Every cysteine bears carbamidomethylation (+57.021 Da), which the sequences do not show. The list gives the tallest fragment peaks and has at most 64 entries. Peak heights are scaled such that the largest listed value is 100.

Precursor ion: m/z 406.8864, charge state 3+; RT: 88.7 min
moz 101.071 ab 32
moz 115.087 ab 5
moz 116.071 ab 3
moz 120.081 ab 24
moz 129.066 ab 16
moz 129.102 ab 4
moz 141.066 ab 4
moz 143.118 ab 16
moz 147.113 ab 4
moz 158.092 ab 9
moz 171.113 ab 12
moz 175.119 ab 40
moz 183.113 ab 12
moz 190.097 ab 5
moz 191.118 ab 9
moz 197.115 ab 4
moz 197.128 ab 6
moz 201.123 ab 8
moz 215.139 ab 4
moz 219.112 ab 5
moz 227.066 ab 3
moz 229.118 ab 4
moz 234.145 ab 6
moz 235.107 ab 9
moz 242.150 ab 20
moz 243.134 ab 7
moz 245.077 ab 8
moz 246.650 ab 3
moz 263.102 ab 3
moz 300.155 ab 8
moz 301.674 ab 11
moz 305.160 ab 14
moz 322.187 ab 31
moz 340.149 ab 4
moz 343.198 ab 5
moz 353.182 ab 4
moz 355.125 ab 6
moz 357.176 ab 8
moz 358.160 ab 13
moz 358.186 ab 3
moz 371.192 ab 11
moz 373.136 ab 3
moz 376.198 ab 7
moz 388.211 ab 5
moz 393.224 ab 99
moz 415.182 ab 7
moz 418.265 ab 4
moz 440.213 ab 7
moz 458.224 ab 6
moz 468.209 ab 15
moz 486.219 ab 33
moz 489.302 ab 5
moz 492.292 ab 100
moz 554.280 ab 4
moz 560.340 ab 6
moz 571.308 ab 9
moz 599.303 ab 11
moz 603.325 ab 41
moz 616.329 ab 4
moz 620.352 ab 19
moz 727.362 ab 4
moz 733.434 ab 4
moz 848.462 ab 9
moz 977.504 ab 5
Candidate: AGLEDLQVAFR
Match confidence: near certain
Also possible: nothing close
Mods: none; Calculated mass: 1217.6404 Da; Intensity explained: 85%; Taxon: Homo sapiens; Precursor neutral mass: 1217.637 Da
Fragment assignments: a2 (101.071), Imm-F (120.081), b2 (129.066), int GL-CO (143.118), y1-NH3 (158.092), int GL (171.113), y1 (175.119), int AF-CO (191.118), y3++ (197.115), int DL-CO (201.123), int LE-CO (215.139), int AF (219.112), int ED-H2O (227.066), int DL (229.118), b3 (242.150), int LE (243.134), int ED (245.077), y4++ (246.650), int GLE (300.155), y2-NH3 (305.160), y2 (322.187), int LED-H2O (340.149), a4 (343.198), b4-H2O (353.182), int DLQ (357.176), int LED (358.160), b4 (371.192), y3-NH3 (376.198), y3 (393.224), int GLED (415.182), a5 (458.224), b5-H2O (468.209), b5 (486.219), y4 (492.292), a6 (571.308), b6 (599.303), y5-NH3 (603.325), y5 (620.352), b7 (727.362), y6 (733.434), y7 (848.462), y8 (977.504)

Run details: The sample is from Homo sapiens. The sample: material: saliva; clinical group: healthy; fraction: 8. The sample was digested using trypsin. MS/MS fragmentation: HCD.